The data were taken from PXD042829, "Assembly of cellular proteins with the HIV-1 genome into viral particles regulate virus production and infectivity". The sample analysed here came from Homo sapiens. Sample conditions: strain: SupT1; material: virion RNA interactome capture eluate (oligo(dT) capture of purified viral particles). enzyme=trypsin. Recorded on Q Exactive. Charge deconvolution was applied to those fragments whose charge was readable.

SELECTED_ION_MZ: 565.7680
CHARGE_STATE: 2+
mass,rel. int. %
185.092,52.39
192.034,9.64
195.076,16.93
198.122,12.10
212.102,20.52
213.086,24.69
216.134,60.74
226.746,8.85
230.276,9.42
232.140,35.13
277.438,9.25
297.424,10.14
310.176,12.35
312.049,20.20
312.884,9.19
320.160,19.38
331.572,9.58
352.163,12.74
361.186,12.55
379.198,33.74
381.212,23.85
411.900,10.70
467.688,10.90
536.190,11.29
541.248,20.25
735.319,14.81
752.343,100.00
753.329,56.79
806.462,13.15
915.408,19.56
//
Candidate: SKYPNC[Carbamidomethyl]AYK (confident, 99%)
Modified residues: carbamidomethylation on C6
Elemental formula: C50H75N13O15S
Precursor mass error: -1.0 ppm
Protein match: Ribonuclease pancreatic (RNASE1, P61823)
Protein positions: 116-124
Taxon: Bos taurus
Measured neutral mass: 1129.521 Da
Order not fixed by the main ion series: S1-K2, P4-N5, Y8-K9
Matched peaks: 752.343 = y6 | 216.134 = b2 | 379.198 = b3 | 381.212 = y3 | 212.102 = internal PN | 541.248 = y4 | 915.408 = y7 | 735.319 = y6-NH3 | 361.186 = b3-H2O | 310.176 = y2 | 198.122 = b2-H2O